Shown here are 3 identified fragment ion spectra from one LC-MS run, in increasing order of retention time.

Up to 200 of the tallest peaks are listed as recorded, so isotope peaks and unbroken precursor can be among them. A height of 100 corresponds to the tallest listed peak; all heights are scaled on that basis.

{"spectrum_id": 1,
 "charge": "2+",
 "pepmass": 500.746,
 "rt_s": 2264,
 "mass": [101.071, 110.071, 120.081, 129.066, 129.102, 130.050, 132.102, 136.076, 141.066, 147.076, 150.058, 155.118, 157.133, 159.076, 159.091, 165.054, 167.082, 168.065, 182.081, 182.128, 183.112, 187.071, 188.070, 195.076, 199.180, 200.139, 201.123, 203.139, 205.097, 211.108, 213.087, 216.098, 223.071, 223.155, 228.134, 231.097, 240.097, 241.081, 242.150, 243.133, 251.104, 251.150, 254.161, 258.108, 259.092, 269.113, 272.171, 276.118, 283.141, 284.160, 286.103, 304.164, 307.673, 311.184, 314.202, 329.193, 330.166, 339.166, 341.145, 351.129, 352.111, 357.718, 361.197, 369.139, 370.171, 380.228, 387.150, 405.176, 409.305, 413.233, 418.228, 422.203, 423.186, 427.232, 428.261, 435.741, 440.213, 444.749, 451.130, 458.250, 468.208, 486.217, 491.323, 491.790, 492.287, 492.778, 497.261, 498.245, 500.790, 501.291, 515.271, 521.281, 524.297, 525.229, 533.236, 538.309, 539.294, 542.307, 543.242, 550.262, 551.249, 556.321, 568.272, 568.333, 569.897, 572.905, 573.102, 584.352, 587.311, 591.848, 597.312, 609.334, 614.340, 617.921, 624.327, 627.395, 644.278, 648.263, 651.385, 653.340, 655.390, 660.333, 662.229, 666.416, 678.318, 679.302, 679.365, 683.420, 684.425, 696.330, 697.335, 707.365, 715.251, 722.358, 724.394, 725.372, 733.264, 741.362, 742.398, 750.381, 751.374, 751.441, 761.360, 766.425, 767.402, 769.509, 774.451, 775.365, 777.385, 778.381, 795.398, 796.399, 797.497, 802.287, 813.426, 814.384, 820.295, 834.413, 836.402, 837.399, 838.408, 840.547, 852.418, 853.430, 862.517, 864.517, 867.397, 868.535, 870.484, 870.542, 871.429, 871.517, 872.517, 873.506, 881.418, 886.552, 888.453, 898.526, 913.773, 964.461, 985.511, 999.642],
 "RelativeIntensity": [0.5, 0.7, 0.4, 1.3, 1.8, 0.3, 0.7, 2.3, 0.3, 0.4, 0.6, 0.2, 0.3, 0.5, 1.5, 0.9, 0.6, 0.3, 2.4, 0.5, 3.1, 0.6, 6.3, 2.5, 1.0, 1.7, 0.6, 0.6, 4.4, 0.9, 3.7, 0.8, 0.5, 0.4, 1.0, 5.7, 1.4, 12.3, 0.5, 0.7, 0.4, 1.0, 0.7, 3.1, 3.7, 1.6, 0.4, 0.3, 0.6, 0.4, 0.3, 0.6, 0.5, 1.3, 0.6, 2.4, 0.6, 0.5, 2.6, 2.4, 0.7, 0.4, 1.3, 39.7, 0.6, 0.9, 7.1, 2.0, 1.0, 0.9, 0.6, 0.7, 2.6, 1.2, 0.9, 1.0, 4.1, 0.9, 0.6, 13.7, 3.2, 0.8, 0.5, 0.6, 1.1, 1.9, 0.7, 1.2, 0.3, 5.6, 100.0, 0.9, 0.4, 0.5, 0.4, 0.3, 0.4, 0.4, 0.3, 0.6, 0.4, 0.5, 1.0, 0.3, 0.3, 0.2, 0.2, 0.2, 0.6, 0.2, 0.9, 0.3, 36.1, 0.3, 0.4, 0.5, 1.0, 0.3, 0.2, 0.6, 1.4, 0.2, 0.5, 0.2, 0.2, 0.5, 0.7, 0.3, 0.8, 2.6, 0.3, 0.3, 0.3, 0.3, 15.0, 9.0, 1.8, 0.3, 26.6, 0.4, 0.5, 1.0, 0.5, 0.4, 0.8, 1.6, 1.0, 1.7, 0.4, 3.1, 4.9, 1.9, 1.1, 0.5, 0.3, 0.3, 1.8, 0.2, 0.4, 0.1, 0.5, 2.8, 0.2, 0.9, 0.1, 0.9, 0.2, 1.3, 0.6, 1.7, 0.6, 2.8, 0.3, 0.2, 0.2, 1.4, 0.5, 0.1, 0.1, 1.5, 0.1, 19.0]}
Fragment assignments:
205.097,y(1)
361.197,y(2)
458.250,y(3)
515.271,y(4)
614.340,y(5)
307.673,y(5)²⁺
742.398,y(6)
259.092,b(2)
387.150,b(3)
486.217,b(4)
543.242,b(5)
497.261,y(4)-H2O
498.245,y(4)-NH3
597.312,y(5)-NH3
725.372,y(6)-NH3
853.430,y(7)-H2O
241.081,b(2)-H2O
369.139,b(3)-H2O
468.208,b(4)-H2O
525.229,b(5)-H2O
778.381,b(7)-H2O
231.097,a(2)
200.139,QV-CO internal
228.134,QV internal
240.097,EQ-H2O internal
254.161,PR internal
258.108,EQ internal
311.184,GPR internal
101.071,immonium Q
159.091,immonium W
Potential peptides:
1) EEQVGPRW (99%)
Calculated monoisotopic mass: 999.4774 Da
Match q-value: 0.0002
Organism: Homo sapiens
Order not fixed by the main ion series: none

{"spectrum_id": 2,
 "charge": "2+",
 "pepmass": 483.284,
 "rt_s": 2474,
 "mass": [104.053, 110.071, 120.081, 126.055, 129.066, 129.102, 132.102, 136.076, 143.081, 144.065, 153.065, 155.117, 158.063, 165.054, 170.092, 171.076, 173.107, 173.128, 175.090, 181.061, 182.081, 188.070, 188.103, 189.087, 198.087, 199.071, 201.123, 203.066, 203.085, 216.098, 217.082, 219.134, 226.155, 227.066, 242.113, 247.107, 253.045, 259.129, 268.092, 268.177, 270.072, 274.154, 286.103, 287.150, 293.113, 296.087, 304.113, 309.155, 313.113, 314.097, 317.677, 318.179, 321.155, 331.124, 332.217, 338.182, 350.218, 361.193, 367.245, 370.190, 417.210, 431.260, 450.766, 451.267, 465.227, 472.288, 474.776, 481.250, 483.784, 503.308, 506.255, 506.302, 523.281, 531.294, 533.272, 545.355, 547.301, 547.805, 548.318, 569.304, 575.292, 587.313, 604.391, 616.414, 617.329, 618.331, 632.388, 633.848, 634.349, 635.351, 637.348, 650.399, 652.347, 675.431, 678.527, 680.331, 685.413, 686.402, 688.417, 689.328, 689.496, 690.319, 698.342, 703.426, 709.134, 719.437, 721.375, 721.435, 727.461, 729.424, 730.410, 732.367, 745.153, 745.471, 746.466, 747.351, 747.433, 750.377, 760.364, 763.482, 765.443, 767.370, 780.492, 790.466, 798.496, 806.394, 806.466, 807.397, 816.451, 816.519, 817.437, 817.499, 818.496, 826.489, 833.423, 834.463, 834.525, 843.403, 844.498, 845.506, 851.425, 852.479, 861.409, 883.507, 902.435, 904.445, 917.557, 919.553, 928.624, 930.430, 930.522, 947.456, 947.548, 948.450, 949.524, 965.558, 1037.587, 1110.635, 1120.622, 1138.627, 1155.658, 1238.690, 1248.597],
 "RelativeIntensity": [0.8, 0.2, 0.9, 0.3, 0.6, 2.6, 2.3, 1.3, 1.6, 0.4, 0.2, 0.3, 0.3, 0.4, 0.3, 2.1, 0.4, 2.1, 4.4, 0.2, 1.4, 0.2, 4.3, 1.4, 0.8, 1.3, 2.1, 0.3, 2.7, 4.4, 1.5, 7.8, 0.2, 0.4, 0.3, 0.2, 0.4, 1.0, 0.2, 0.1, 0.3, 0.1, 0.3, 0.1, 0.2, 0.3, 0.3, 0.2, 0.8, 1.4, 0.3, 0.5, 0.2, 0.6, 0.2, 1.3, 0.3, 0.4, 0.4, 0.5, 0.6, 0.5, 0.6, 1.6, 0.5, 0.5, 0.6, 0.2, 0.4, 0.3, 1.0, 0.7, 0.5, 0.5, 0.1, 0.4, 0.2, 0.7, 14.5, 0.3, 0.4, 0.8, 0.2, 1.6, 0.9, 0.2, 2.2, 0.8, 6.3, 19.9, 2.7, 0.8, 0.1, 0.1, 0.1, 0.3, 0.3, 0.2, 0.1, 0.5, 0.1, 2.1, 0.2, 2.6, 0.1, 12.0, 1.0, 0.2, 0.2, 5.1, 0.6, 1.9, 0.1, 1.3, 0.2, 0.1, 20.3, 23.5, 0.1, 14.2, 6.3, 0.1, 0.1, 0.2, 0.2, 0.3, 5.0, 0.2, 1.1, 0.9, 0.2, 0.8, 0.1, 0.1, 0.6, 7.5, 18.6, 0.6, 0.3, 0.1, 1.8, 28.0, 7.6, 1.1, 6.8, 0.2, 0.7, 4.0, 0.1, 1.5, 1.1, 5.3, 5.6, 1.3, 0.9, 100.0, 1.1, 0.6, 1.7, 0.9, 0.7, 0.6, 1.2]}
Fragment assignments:
132.102,y(1)
219.134,y(2)
332.217,y(3)
616.414,y(5)
763.482,y(6)
834.525,y(7)
203.085,b(2)
506.255,b(4)
634.349,b(5)
317.677,b(5)²⁺
747.433,b(6)
834.463,b(7)
201.123,y(2)-H2O
745.471,y(6)-H2O
817.499,y(7)-NH3
729.424,b(6)-H2O
730.410,b(6)-NH3
816.451,b(7)-H2O
817.437,b(7)-NH3
175.090,a(2)
719.437,a(6)
806.466,a(7)
965.558,parent
503.308,AFRK internal
545.355,FRKI internal
104.053,immonium M
120.081,immonium F
818.496,y(7)-NH3+i
Potential peptides:
1) MAFRKISL (99%)
Calculated monoisotopic mass: 964.5528 Da
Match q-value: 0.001
Organism: Homo sapiens
Order not fixed by the main ion series: none
Apparently also in the isolation window: NTDSPLRY, charge 2, m/z 483.24; its peaks: y(1) 182.081, b(2) 216.098, b(3) 331.124, y(2) 338.182, y(3) 451.267, y(4) 548.318, y(5) 635.351, y(6) 750.377, y(7) 851.425

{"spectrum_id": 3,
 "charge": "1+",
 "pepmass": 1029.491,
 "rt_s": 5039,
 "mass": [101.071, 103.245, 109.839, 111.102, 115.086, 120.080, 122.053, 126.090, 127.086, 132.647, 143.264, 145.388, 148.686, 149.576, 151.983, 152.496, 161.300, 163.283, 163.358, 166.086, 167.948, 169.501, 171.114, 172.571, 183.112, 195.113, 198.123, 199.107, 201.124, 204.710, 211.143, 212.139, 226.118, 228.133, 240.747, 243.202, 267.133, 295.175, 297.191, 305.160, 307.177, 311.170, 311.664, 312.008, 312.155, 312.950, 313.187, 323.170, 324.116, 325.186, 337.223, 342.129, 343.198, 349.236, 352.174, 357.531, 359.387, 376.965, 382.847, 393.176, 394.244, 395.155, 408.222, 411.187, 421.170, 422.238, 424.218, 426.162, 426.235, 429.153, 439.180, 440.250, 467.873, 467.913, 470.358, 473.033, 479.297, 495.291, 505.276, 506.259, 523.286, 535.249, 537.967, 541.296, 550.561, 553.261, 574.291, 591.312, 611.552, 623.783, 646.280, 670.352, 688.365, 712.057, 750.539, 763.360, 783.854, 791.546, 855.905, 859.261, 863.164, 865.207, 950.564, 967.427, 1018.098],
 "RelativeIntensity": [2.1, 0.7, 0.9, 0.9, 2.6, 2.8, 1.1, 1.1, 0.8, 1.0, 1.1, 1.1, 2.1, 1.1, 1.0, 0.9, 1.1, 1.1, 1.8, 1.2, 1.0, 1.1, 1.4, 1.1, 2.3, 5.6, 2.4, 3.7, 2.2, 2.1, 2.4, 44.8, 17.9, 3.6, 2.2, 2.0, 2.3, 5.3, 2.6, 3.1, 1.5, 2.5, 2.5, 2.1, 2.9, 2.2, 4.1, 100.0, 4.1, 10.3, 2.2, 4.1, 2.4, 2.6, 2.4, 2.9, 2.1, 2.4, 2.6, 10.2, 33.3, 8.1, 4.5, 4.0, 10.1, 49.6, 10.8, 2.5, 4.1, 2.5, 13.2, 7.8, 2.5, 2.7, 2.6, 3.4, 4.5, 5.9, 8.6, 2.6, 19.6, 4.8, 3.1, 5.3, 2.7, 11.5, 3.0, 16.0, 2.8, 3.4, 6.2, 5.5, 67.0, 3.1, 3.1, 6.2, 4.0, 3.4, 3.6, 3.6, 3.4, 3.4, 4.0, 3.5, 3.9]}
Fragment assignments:
166.086,y(1)
267.133,y(2)
591.312,y(5)
688.365,y(6)
342.129,b(3)
439.180,b(4)
763.360,b(7)
574.291,y(5)-NH3
670.352,y(6)-H2O
421.170,b(4)-H2O
646.280,b(6)-H2O
411.187,a(4)
323.170,PPQ internal
325.186,PQV internal
422.238,PPQV internal
424.218,TPPQ internal
426.235,PQVT internal
523.286,PPQVT internal
101.071,immonium Q
120.080,immonium F
Potential peptides:
1) (pyro)-QETPPQVTF (98%)
Calculated monoisotopic mass: 1028.4815 Da
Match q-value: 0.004
Organism: Homo sapiens
Order not fixed by the main ion series: Q1-T3, P5-V7

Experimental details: Species of origin: Homo sapiens. The study asks whether proteasome-catalyzed peptide cis-splicing generates HLA class I-bound HIV-1 epitopes on infected cells. HLA-I peptides were immunoprecipitated from HIV-1-infected and uninfected human cell lines (C8166 T cells and CD4.221 single HLA allele transfectants) and sequenced de novo by LC-MS/MS to find spliced viral peptides. The sample: strain: C8166; material: T cell line cells; treatment: uninfected; extract: HLA class I-bound peptides (W6/32 immunoprecipitation). The workflow contained no protease digestion step. Instrument: Orbitrap Fusion Lumos.